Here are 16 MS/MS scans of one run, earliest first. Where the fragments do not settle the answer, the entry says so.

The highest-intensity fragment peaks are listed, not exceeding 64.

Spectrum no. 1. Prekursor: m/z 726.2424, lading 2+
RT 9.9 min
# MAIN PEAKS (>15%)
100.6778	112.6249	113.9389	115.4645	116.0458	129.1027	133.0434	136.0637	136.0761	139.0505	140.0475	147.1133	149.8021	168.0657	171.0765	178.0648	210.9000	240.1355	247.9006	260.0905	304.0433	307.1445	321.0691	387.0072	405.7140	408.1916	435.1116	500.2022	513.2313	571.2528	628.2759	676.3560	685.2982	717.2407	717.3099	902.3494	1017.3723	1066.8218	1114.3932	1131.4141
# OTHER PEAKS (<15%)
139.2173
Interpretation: C[+57.0215]C[+57.0215]NDGC[+57.0215]GGYTC[+57.0215]K (0.99)
PTMs: carbamidomethylation on C1, carbamidomethylation on C2, carbamidomethylation on C6 and carbamidomethylation on C11
Calculated monoisotopic mass: 1450.4734 Da
Error: -2.2 ppm
Backbone bonds with an ion: 9 of 11
Observed mass: 1450.470 Da
Annotation:
y(8)	902.3494
a(1)	133.0434
y(10)	1131.4141
y(1)-H2O	129.1027
y(9)	1017.3723
b(2)	321.0691
y(2)	307.1445
y(3)	408.1916
y(1)	147.1133
y(6)	685.2982
imm Y	136.0761
prec-H2O²⁺	717.2407
y(5)	628.2759
y(4)	571.2528
b(3)	435.1116
y(10)-NH3	1114.3932

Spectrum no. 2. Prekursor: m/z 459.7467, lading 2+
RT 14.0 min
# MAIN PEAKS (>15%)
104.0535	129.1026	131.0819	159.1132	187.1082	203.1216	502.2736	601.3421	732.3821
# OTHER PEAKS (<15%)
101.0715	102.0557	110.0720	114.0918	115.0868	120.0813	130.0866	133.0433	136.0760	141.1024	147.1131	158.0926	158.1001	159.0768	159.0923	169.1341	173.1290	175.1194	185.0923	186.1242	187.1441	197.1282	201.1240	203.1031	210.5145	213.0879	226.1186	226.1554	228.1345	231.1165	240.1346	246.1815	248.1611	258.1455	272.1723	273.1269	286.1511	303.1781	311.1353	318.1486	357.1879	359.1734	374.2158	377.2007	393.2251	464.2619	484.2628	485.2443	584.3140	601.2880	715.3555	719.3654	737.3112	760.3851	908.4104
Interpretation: SVMVQAQR (0.99)
PTMs: none
Calculated monoisotopic mass: 917.4753 Da
Error: +3.9 ppm
Backbone bonds with an ion: 6 of 7
Observed mass: 917.479 Da
Annotation:
a(2)	159.1132
y(6)	732.3821
b(2)	187.1082
y(5)	601.3421
y(4)	502.2736
imm M	104.0535
VM-CO internal	203.1216
y(1)	175.1194
y(3)	374.2158
b(3)	318.1486
imm Q	101.0715
VM internal	231.1165
y(4)-NH3	485.2443
y(4)-H2O	484.2628
y(2)	303.1781
y(1)-NH3	158.0926
y(2)-NH3	286.1511
y(3)-NH3	357.1879
VQ internal	228.1345
MVQ internal	359.1734
y(6)-NH3	715.3555
y(5)-NH3	584.3140

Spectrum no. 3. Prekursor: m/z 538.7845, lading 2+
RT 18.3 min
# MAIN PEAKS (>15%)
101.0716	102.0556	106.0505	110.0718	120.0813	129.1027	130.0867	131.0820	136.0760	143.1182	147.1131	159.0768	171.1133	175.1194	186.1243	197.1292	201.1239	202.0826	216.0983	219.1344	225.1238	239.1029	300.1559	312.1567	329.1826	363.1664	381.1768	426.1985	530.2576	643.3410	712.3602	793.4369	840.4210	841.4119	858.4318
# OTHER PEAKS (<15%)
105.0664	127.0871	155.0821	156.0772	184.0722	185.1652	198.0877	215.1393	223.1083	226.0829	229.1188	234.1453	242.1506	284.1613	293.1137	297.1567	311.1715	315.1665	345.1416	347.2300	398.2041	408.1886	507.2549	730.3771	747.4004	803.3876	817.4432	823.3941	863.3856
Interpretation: GKESQLSQIS (0.99)
PTMs: none
Calculated monoisotopic mass: 1075.5510 Da
Error: +3.2 ppm
Backbone bonds with an ion: 7 of 9
Observed mass: 1075.554 Da
Annotation:
b(8)	858.4318
imm Q	101.0716
b(6)	643.3410
y(2)	219.1344
y(1)	106.0505
y(3)-H2O	329.1826
imm E	102.0556
y(2)-H2O	201.1239
b(2)	186.1243
b(5)	530.2576
b(8)-H2O	840.4210
b(8)-NH3	841.4119
b(7)-H2O	712.3602
b(3)	315.1665
b(7)	730.3771
ESQ internal	345.1416
b(3)-H2O	297.1567

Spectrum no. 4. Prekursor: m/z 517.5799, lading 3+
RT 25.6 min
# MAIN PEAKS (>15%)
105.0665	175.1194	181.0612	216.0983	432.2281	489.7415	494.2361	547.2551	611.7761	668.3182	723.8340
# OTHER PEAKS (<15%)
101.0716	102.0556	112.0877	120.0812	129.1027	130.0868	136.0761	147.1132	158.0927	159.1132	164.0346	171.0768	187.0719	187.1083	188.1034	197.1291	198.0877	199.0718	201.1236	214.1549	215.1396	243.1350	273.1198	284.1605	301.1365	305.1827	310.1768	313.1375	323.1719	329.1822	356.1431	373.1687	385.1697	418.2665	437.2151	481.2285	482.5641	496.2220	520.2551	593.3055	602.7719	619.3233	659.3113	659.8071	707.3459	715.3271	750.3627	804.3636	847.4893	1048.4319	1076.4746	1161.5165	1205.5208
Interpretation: SQLEDDRNVGFDR (0.99)
PTMs: none
Calculated monoisotopic mass: 1549.7121 Da
Error: +3.7 ppm
Backbone bonds with an ion: 10 of 12
Observed mass: 1549.718 Da
Annotation:
y(11)²⁺	668.3182
y(8)²⁺	489.7415
b(2)	216.0983
y(10)²⁺	611.7761
y(1)	175.1194
y(12)-NH3²⁺	723.8340
y(7)²⁺	432.2281
y(9)²⁺	547.2551
y(4)	494.2361
b(2)-NH3	199.0718
y(6)	707.3459
y(10)-H2O²⁺	602.7719
LE-CO internal	215.1396
imm F	120.0812
y(2)-NH3	273.1198
y(11)-NH3²⁺	659.8071
y(5)	593.3055
imm E	102.0556
a(2)	188.1034
y(9)-NH3	1076.4746
imm R-NH3	112.0877
b(2)-H2O	198.0877
b(3)	329.1822
y(11)-H2O²⁺	659.3113
y(3)	437.2151
y(1)-NH3	158.0927
y(8)-NH3²⁺	481.2285
LE internal	243.1350
y(10)-NH3	1205.5208
imm Q	101.0716

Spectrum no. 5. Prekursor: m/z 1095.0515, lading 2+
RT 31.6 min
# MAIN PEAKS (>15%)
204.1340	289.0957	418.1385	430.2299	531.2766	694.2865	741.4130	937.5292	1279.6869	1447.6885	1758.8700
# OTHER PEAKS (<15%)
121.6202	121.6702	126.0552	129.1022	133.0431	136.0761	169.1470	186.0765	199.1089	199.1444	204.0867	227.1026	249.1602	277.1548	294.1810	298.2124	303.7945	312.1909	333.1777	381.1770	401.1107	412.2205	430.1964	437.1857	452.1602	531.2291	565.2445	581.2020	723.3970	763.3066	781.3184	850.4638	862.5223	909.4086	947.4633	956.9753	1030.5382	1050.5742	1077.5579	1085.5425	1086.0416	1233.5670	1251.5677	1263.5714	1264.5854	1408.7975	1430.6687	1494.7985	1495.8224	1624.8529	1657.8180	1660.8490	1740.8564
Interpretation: LYSQESKPGC[+57.0215]TPVPITPEGK at M+1 (0.90)
PTMs: carbamidomethylation on C10
Calculated monoisotopic mass: 2187.0882 Da
Backbone bonds with an ion: 7 of 19
Observed mass: 2188.088 Da (M+1 peak)
Annotation:
y(4)	430.2299
y(7)	741.4130
y(5)	531.2766
b(13)	1447.6885
y(2)	204.1340
b(16)	1758.8700
y(9)	937.5292
prec-NH3²⁺	1086.0416
imm C(cam)	133.0431
y(4)-H2O	412.2205
b(15)	1657.8180
PIT internal	312.1909
y(1)-H2O	129.1022
prec-H2O²⁺	1085.5425
y(3)	333.1777
b(16)-H2O	1740.8564
imm Y	136.0761
a(2)	249.1602
b(2)	277.1548
TP internal	199.1089
y(7)-H2O	723.3970
b(11)	1251.5677
b(13)-NH3	1430.6687
PE internal	227.1026
b(11)-H2O	1233.5670
y(18)-H2O²⁺	947.4633
PVP internal	294.1810

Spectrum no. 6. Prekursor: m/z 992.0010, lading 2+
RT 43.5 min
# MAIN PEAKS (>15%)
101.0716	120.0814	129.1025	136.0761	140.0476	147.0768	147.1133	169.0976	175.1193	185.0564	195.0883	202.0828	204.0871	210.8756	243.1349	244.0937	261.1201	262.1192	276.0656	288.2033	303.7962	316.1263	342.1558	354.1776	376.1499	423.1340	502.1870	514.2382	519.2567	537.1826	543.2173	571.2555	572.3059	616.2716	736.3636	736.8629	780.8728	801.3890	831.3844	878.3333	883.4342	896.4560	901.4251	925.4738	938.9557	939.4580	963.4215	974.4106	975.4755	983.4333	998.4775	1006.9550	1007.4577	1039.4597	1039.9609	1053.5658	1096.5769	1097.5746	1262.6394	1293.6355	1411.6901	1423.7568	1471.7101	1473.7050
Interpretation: SNNPFLQEKPQQPTLNQ (0.99)
PTMs: none
Calculated monoisotopic mass: 1981.9858 Da
Error: +0.9 ppm
Backbone bonds with an ion: 9 of 16
Observed mass: 1981.987 Da
Annotation:
y(5)	572.3059
y(2)	261.1201
b(2)	202.0828
y(2)-NH3	244.0937
y(8)	925.4738
imm F	120.0814
y(1)	147.0768
PQQ internal	354.1776
y(11)-NH3	1293.6355
b(12)	1411.6901
imm Q	101.0716
b(7)	801.3890
y(9)	1053.5658
b(3)	316.1263
b(5)-NH3	543.2173
y(12)	1423.7568
b(2)-NH3	185.0564

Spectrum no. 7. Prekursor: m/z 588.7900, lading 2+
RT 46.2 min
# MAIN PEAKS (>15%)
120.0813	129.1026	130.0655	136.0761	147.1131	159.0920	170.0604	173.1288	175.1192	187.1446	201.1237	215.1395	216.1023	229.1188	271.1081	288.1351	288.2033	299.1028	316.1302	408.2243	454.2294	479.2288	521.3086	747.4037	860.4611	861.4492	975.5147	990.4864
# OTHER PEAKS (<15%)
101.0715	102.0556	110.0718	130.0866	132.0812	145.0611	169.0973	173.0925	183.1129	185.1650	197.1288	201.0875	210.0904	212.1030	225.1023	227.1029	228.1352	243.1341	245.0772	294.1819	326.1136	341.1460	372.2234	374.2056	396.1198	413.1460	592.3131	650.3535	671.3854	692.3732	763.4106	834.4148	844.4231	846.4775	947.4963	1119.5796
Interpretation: WENPELNFK (0.99)
PTMs: none
Calculated monoisotopic mass: 1175.5611 Da
Error: +3.7 ppm
Backbone bonds with an ion: 8 of 8
Observed mass: 1175.565 Da
Annotation:
imm W	159.0920
y(6)	747.4037
y(1)-H2O	129.1026
y(7)	861.4492
imm F	120.0813
b(2)	316.1302
y(1)	147.1131
y(3)	408.2243
y(4)	521.3086
a(2)	288.1351
y(8)	990.4864
NPEL internal	454.2294
imm E	102.0556
y(1)-NH3	130.0866
y(2)	294.1819
ENP internal	341.1460
y(6)²⁺	374.2056
y(7)-NH3	844.4231
y(5)	650.3535
b(3)-NH3	413.1460

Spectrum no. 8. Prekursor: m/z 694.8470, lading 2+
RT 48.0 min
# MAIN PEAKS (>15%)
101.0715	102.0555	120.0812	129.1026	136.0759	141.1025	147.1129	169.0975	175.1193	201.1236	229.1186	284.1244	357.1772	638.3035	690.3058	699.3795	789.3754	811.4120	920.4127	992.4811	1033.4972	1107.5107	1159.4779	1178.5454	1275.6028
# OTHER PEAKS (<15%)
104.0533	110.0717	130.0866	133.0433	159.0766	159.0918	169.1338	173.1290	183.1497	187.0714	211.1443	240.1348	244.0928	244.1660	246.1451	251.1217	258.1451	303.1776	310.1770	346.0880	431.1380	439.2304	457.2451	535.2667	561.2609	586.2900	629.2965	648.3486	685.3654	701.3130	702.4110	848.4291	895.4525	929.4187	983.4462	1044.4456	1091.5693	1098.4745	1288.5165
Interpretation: IPADGSYFVYTR (0.99)
PTMs: none
Calculated monoisotopic mass: 1387.6772 Da
Error: +1.6 ppm
Backbone bonds with an ion: 8 of 11
Observed mass: 1387.679 Da
Annotation:
imm F	120.0812
y(10)	1178.5454
y(11)²⁺	638.3035
y(9)	1107.5107
imm Y	136.0759
y(8)	992.4811
y(1)	175.1193
y(11)	1275.6028
PAD internal	284.1244
y(6)	848.4291
a(2)	183.1497
y(5)	685.3654
b(2)	211.1443
y(11)-H2O²⁺	629.2965
y(3)	439.2304
ADG internal	244.0928

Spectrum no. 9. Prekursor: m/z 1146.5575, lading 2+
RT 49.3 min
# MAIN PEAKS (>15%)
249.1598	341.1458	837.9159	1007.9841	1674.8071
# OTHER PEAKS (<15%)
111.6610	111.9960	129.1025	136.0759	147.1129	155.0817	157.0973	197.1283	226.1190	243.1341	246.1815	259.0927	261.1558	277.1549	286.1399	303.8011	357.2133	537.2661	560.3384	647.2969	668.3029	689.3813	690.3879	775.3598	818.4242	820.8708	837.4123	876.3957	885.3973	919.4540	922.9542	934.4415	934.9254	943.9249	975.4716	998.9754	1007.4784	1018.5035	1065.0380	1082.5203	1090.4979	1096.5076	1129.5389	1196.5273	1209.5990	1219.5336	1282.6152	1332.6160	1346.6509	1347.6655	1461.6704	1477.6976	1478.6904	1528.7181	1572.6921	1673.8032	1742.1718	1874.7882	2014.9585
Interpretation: YIPGADPVMHLYDEEGKEVK at M+2 (0.99)
PTMs: none
Calculated monoisotopic mass: 2289.0987 Da
Backbone bonds with an ion: 11 of 19
Observed mass: 2291.100 Da (M+2 peak)
Annotation:
y(18)²⁺ M+1	1007.9841
PGAD internal	341.1458
y(14)²⁺ M+1	837.9159
y(14) M+1	1674.8071
a(2)	249.1598
y(11) M+1	1347.6655
PGA internal	226.1190
y(18)²⁺	1007.4784
y(18)-NH3²⁺	998.9754
y(9)	1096.5076
imm Y	136.0759
b(16)-H2O²⁺	885.3973
y(12) M+1	1478.6904
y(1)-H2O	129.1025
y(10)	1209.5990
y(14)²⁺	837.4123
PGADPV internal	537.2661
y(14)	1673.8032
y(2)	246.1815
y(12)	1477.6976
y(11)	1346.6509
y(1)	147.1129
y(6) M+1	690.3879
y(6)	689.3813
y(7)	818.4242
y(5)	560.3384
b(2)	277.1549
y(3)-H2O	357.2133

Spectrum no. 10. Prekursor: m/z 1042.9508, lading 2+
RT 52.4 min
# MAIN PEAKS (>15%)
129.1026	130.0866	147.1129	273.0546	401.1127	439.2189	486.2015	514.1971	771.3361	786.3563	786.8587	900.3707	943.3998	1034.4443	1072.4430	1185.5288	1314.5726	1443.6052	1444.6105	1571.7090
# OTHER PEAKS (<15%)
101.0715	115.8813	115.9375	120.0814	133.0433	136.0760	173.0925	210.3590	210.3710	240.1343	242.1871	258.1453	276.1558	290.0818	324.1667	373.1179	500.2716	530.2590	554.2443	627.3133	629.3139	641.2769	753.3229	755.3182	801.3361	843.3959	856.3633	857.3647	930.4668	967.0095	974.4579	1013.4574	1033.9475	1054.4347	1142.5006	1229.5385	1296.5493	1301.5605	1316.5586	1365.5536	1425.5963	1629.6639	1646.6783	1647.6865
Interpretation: C[+39.9949]EQIKEELESTNSDYEK (0.75); alternatively something unlisted (0.25)
Observed mass: 2083.887 Da
Annotation:
b(3)	401.1127
y(1)-H2O	129.1026
b(12)	1444.6105
y(12)	1443.6052
y(8)	943.3998
y(9)	1072.4430
y(10)	1185.5288
y(3)	439.2189
y(11)	1314.5726
prec-NH3²⁺	1034.4443
b(6)	771.3361
y(1)	147.1129
y(13)	1571.7090
y(13)²⁺ M+1	786.8587
y(13)²⁺	786.3563
b(4)	514.1971
y(1)-NH3	130.0866
b(7)	900.3707
b(2)	273.0546
a(4)	486.2015
imm Y	136.0760
y(6)	755.3182
y(2)	276.1558
y(2)-H2O	258.1453
y(5)	641.2769
b(8)	1013.4574
prec-H2O²⁺	1033.9475
IK internal	242.1871
b(14) M+1	1647.6865
y(4)	554.2443
b(6)-H2O	753.3229
a(3)	373.1179
imm Q	101.0715
b(14)	1646.6783
IKEE internal	500.2716
y(12)-H2O	1425.5963
y(11)-H2O	1296.5493
y(9)-H2O	1054.4347
b(14)-NH3	1629.6639
y(7)	856.3633
b(9)	1142.5006
b(10)	1229.5385

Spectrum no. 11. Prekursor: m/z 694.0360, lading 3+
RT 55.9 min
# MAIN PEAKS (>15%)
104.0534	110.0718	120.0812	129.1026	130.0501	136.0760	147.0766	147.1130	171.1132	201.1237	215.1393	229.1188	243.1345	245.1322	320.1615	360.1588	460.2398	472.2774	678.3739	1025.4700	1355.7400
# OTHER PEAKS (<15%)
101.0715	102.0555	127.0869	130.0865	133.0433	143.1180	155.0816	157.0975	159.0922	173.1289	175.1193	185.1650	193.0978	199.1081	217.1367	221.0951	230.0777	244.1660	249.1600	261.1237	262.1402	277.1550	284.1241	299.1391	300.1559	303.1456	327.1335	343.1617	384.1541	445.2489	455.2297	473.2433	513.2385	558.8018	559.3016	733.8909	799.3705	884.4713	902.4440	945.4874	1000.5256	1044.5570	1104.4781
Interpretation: VGYYIEPTIVETKDPLDK (0.90)
PTMs: none
Calculated monoisotopic mass: 2079.0776 Da
Error: +4.1 ppm
Backbone bonds with an ion: 8 of 17
Observed mass: 2079.086 Da
Annotation:
imm Y	136.0760
y(12)²⁺	678.3739
a(2)	129.1026
y(4)	472.2774
y(12)	1355.7400
b(3)	320.1615
y(1)	147.1130
y(9)	1044.5570
GYY internal	384.1541
y(8)²⁺	473.2433
y(1)-NH3	130.0865
b(2)	157.0975
y(8)	945.4874
imm E	102.0555
y(2)	262.1402
y(13)-H2O²⁺	733.8909

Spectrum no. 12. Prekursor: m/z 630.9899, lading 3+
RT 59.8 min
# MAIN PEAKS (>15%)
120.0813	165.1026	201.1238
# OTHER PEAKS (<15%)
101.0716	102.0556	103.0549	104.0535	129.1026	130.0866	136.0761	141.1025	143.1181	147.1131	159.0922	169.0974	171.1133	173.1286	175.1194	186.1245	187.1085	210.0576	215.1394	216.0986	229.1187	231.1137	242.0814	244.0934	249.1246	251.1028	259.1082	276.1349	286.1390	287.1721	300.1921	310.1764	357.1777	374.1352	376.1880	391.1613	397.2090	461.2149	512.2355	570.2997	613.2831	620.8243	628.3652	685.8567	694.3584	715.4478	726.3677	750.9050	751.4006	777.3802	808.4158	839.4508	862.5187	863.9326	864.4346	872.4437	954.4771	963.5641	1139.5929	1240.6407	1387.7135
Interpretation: FQDIFTGKDILTDSYK (0.99)
PTMs: none
Calculated monoisotopic mass: 1889.9411 Da
Error: +3.6 ppm
Backbone bonds with an ion: 14 of 15
Observed mass: 1889.948 Da
Annotation:
imm F	120.0813
DI-CO internal	201.1238
y(1)-H2O	129.1026
b(2)	276.1349
y(6)	726.3677
y(8)	954.4771
DI internal	229.1187
imm Y	136.0761
y(14)²⁺	808.4158
y(5)	613.2831
y(10)	1139.5929
y(1)	147.1131
y(3)	397.2090
y(11)	1240.6407
y(12)²⁺	694.3584
b(3)	391.1613
y(11)²⁺	620.8243
b(2)-NH3	259.1082
y(2)	310.1764
y(1)-NH3	130.0866
y(7)	839.4508
GK internal	186.1245
QD internal	244.0934
y(4)	512.2355
FT internal	249.1246
y(12)	1387.7135
y(10)²⁺	570.2997
y(13)²⁺ M+1	751.4006
y(13)²⁺	750.9050
imm Q	101.0716
QDI internal	357.1777
b(3)-NH3	374.1352
TGK internal	287.1721
DIF internal	376.1880
LT internal	215.1394
SY internal	251.1028
FT-H2O internal	231.1137
y(15)²⁺	872.4437
QD-CO internal	216.0986

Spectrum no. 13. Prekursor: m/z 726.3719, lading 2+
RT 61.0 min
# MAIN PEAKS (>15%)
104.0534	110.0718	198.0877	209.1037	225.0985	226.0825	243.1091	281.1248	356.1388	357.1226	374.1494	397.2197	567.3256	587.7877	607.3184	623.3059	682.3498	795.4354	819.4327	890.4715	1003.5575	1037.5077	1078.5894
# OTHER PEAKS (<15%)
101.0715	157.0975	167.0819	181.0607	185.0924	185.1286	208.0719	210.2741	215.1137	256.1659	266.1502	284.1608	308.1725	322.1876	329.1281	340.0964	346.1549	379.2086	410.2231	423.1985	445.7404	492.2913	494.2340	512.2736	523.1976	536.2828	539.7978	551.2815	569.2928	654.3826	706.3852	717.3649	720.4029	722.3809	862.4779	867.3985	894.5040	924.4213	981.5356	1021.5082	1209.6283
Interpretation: QNMPSVIDGIHALG (0.99)
PTMs: none
Calculated monoisotopic mass: 1450.7238 Da
Error: +3.7 ppm
Backbone bonds with an ion: 8 of 13
Observed mass: 1450.729 Da
Annotation:
b(2)	243.1091
y(11)	1078.5894
y(4)	397.2197
b(2)-NH3	226.0825
b(3)	374.1494
imm H	110.0718
imm M	104.0534
b(2)-H2O	225.0985
b(11)-H2O²⁺	587.7877
y(8)	795.4354
HA internal	209.1037
b(3)-NH3	357.1226
b(3)-H2O	356.1388
y(6)	567.3256
y(7)	682.3498
b(10)-H2O	1037.5077
b(12)-H2O²⁺	623.3059
y(11)²⁺	539.7978
y(10)	981.5356
y(4)-H2O	379.2086
PSV-H2O internal	266.1502
y(9)	894.5040
PS internal	185.0924
y(12)	1209.6283
a(1)	101.0715
DGIH internal	423.1985
PSV internal	284.1608
b(9)-H2O	924.4213
PS-H2O internal	167.0819
PSVID internal	512.2736
GIH internal	308.1725
prec-H2O²⁺	717.3649
IHA internal	322.1876
a(2)	215.1137
PSVIDG internal	569.2928
PS-CO internal	157.0975
b(8)-H2O	867.3985
AL internal	185.1286
a(3)	346.1549

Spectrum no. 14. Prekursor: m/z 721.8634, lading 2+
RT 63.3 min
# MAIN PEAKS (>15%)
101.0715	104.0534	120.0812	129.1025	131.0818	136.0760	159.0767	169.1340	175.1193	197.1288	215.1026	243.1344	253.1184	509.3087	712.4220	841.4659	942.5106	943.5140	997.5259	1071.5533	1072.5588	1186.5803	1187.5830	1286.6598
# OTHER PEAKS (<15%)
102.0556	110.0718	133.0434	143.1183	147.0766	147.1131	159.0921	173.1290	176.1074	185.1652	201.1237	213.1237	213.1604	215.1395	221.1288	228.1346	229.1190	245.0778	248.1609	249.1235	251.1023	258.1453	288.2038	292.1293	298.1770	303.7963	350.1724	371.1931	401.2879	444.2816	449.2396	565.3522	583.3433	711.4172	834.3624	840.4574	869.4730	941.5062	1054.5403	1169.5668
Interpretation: SAVDETEFYLLR (0.95)
PTMs: none
Calculated monoisotopic mass: 1441.7089 Da
Error: +2.3 ppm
Backbone bonds with an ion: 8 of 11
Observed mass: 1441.712 Da
Annotation:
imm F	120.0812
b(2)	159.0767
a(2)	131.0818
imm Y	136.0760
y(1)	175.1193
b(3)	258.1453
imm E	102.0556
y(6)	840.4574
y(7)	941.5062
y(3)	401.2879
y(5)	711.4172
y(2)	288.2038

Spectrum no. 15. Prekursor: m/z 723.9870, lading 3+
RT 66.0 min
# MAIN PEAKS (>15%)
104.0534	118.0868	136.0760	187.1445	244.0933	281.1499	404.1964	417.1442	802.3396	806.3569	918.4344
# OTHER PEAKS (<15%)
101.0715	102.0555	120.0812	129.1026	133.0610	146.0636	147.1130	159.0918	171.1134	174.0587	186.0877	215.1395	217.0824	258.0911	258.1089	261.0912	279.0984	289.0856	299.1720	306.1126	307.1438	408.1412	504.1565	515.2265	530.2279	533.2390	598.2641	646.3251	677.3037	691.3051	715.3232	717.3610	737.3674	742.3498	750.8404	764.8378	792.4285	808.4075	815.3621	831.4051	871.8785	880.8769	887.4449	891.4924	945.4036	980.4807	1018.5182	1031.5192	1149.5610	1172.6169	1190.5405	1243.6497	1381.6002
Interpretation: TDGDDKPIHSEWFTMEYV (0.99)
PTMs: none
Calculated monoisotopic mass: 2168.9361 Da
Error: +1.4 ppm
Backbone bonds with an ion: 9 of 17
Observed mass: 2168.939 Da
Annotation:
imm Y	136.0760
b(14)-H2O²⁺	806.3569
y(2)	281.1499
y(1)	118.0868
imm M	104.0534
b(14)²⁺	815.3621
imm F	120.0812
imm E	102.0555
b(2)	217.0824
b(12)²⁺	691.3051
b(13)²⁺	764.8378
imm W	159.0918
b(15)-H2O²⁺	871.8785
b(11)²⁺	598.2641
b(16)²⁺	945.4036
b(5)	504.1565
b(15)²⁺	880.8769
b(12)	1381.6002

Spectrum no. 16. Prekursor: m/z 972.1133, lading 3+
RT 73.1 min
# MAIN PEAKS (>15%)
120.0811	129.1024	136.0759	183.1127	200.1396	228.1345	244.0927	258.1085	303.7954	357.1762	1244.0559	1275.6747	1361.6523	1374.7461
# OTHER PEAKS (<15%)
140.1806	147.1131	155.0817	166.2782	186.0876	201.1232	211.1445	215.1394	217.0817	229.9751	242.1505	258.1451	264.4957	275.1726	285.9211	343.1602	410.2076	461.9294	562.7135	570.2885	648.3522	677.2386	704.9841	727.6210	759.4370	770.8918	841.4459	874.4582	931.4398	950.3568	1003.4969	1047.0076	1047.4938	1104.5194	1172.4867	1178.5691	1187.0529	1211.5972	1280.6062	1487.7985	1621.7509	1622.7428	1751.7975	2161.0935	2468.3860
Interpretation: NLEADYDTLQEN[+0.9840]FEEVEDGKADIQK (0.55); alternatively something unlisted (0.45)
Observed mass: 2913.318 Da
Annotation:
a(2)	200.1396
b(2)	228.1345
b(3)	357.1762
imm Y	136.0759
y(1)-H2O	129.1024
imm F	120.0811
QE internal	258.1085
y(21)²⁺	1244.0559
y(9)	1003.4969
y(7)	759.4370
y(8)	874.4582
y(14)	1622.7428
y(15)	1751.7975
DT internal	217.0817
y(2)	275.1726
y(1)	147.1131
LQ internal	242.1505
y(2)-NH3	258.1451
TL internal	215.1394
y(18)²⁺	1047.4938
y(16)-H2O²⁺	931.4398
b(4)-H2O	410.2076

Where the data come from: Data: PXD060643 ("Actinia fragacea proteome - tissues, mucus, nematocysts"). Derived from Actinia fragacea. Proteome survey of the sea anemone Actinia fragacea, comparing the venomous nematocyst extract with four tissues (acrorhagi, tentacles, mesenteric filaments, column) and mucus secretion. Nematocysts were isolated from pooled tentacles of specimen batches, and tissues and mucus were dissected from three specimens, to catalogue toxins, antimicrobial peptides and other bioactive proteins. Recorded for this sample: extract: SDT buffer protein extract, trypsin digest. Digested with trypsin. Spectra were recorded on Q Exactive HF using HCD fragmentation.